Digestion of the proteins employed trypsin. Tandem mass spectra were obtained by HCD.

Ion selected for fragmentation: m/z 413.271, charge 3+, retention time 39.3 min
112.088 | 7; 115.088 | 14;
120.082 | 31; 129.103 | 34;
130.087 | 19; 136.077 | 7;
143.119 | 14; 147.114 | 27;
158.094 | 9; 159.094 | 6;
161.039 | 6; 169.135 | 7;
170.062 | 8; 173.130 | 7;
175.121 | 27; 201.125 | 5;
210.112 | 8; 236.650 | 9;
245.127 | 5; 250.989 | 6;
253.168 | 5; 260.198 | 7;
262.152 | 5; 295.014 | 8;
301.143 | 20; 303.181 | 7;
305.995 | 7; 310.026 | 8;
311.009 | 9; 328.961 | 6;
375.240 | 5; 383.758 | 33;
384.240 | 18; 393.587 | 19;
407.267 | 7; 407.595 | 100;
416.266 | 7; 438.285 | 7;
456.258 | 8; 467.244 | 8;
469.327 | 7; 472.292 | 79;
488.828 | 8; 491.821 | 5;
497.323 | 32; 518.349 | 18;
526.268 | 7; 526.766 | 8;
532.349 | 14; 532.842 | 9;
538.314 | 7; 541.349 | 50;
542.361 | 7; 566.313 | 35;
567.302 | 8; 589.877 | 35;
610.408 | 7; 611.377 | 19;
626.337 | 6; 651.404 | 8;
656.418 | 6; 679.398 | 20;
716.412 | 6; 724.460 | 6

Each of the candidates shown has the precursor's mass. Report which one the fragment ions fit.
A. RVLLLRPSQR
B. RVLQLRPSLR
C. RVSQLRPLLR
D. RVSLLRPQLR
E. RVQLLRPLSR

(E)

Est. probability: 99%
Ions assigned:
- R-NH3 immonium, 112.088
- b2-NH3(2+), 120.082
- y1-NH3, 158.094
- int. LS-CO, 173.130
- y1, 175.121
- int. LS, 201.125
- y4(2+), 236.650
- y2-NH3, 245.127
- y2, 262.152
- y3, 375.240
- b6(2+), 383.758
- b3, 384.240
- parent-H2O(3+), 407.267
- parent-NH3(3+), 407.595
- a4, 469.327
- y4, 472.292
- b8(2+), 488.828
- y8(2+), 491.821
- b4, 497.323
- b9(2+), 532.349
- y9-NH3(2+), 532.842
- y9(2+), 541.349
- b5, 610.408
- y5-NH3, 611.377
- y6-NH3, 724.460